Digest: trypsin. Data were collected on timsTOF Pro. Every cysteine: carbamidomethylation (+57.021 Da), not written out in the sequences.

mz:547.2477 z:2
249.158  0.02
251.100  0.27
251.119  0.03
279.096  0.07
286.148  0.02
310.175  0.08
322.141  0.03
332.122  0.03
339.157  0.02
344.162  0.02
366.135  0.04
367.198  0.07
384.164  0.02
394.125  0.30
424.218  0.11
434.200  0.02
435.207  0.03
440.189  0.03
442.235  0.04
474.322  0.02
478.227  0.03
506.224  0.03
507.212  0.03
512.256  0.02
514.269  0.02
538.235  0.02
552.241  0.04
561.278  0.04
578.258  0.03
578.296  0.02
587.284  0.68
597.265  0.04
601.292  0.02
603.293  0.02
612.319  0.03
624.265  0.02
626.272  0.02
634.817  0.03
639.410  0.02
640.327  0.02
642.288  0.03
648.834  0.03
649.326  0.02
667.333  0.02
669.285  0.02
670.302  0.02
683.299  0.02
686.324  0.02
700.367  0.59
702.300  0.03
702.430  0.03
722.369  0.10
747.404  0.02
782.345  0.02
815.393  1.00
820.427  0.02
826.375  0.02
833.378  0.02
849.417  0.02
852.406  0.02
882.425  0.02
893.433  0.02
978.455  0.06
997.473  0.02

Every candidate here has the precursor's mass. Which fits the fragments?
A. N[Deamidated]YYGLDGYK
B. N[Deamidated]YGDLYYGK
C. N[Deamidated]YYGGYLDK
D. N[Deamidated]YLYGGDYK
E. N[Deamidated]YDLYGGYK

Candidate E: N[Deamidated]YDLYGGYK. b and y ions matched: 5 for A, 4 for B, 3 for C, 6 for D and 10 for E.

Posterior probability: 99%
What each peak is: [(251.10, "a2"), (279.10, "b2"), (310.18, "y2"), (366.14, "a3"), (367.20, "y3"), (394.13, "b3"), (424.22, "y4"), (507.21, "b4"), (538.24, "p-H2O++"), (587.28, "y5"), (700.37, "y6"), (815.39, "y7"), (978.46, "y8")]